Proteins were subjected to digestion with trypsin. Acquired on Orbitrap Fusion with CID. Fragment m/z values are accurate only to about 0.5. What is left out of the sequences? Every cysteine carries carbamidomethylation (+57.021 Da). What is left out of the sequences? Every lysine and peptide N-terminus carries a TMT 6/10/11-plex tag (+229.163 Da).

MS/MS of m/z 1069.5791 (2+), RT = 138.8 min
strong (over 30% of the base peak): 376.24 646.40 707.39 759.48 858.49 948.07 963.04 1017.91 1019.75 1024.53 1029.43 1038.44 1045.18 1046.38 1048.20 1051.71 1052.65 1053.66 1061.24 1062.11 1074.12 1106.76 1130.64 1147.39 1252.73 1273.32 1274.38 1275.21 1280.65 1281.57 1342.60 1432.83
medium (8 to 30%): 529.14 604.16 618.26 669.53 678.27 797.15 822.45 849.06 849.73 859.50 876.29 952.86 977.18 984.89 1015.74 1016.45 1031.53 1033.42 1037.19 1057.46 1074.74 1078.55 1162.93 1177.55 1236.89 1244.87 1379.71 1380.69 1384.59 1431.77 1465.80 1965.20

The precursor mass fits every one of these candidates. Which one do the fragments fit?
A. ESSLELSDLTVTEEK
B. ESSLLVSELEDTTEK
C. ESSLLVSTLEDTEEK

Answer: B (ESSLLVSELEDTTEK). In terms of matched b and y ions, the counts are 3 for A, 10 for B and 7 for C.

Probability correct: 0.99
Assignments: y1 (376.24) | b4 (646.40) | y4 (707.39) | b5 (759.48) | y5 (822.45) | b6 (858.49) | b6 iso1 (859.50) | y9 (1280.65) | y9 iso1 (1281.57) | y10 (1379.71) | y10 iso1 (1380.69) | b11 (1431.77)